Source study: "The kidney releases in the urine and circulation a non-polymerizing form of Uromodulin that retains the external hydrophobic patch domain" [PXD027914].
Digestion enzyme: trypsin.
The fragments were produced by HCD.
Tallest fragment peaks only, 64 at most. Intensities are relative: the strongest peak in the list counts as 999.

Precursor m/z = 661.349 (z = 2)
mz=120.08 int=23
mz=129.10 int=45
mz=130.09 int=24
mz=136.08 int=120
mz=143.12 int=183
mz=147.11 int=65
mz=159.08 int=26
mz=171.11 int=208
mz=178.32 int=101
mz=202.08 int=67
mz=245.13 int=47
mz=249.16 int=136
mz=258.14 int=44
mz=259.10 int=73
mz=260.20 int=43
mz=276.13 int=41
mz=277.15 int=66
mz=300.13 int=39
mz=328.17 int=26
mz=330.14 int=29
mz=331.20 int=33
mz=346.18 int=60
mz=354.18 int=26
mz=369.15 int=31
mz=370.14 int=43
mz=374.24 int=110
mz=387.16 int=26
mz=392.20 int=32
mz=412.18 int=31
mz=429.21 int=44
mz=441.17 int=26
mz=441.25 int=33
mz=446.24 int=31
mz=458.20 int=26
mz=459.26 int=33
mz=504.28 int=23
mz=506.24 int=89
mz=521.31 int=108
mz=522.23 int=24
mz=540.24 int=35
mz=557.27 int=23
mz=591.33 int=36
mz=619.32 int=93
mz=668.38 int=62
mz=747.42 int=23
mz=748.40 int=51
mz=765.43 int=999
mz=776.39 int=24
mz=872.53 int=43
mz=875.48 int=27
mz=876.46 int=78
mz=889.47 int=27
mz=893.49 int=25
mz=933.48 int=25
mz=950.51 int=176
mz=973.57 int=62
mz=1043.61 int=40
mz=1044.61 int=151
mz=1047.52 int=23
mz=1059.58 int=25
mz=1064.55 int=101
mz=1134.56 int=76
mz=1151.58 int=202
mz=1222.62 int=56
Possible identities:
#1 VASNGQPFFNLK (0.99)
Calculated mass: 1320.6826 Da
Matched intensity: 73%
Measured neutral mass: 1320.683 Da
Stretches of unproven order: none
What each peak is:
mz=120.08 int=23 immonium F
mz=129.10 int=45 y1-H2O+
mz=130.09 int=24 y1-NH3+
mz=136.08 int=120 n/a
mz=143.12 int=183 a2+
mz=147.11 int=65 y1+
mz=159.08 int=26 int AS
mz=171.11 int=208 b2+
mz=178.32 int=101 n/a
mz=202.08 int=67 int SN
mz=245.13 int=47 int PF
mz=249.16 int=136 n/a
mz=258.14 int=44 b3+
mz=259.10 int=73 int SNG
mz=260.20 int=43 y2+
mz=276.13 int=41 n/a
mz=277.15 int=66 n/a
mz=300.13 int=39 int NGQ
mz=328.17 int=26 n/a
mz=330.14 int=29 int ASNG
mz=331.20 int=33 n/a
mz=346.18 int=60 n/a
mz=354.18 int=26 b4-H2O+
mz=369.15 int=31 n/a
mz=370.14 int=43 n/a
mz=374.24 int=110 y3+
mz=387.16 int=26 int SNGQ
mz=392.20 int=32 int PFF
mz=412.18 int=31 b5-NH3+
mz=429.21 int=44 b5+
mz=441.17 int=26 n/a
mz=441.25 int=33 n/a
mz=446.24 int=31 n/a
mz=458.20 int=26 n/a
mz=459.26 int=33 n/a
mz=504.28 int=23 y4-NH3+
mz=506.24 int=89 int PFFN
mz=521.31 int=108 y4+
mz=522.23 int=24 n/a
mz=540.24 int=35 b6-NH3+
mz=557.27 int=23 b6+
mz=591.33 int=36 n/a
mz=619.32 int=93 int PFFNL
mz=668.38 int=62 y5+
mz=747.42 int=23 n/a
mz=748.40 int=51 y6-NH3+
mz=765.43 int=999 y6+
mz=776.39 int=24 n/a
mz=872.53 int=43 n/a
mz=875.48 int=27 n/a
mz=876.46 int=78 y7-NH3+
mz=889.47 int=27 n/a
mz=893.49 int=25 y7+
mz=933.48 int=25 y8-NH3+
mz=950.51 int=176 y8+
mz=973.57 int=62 n/a
mz=1043.61 int=40 n/a
mz=1044.61 int=151 n/a
mz=1047.52 int=23 y9-NH3+
mz=1059.58 int=25 n/a
mz=1064.55 int=101 y9+
mz=1134.56 int=76 y10-NH3+
mz=1151.58 int=202 y10+
mz=1222.62 int=56 y11+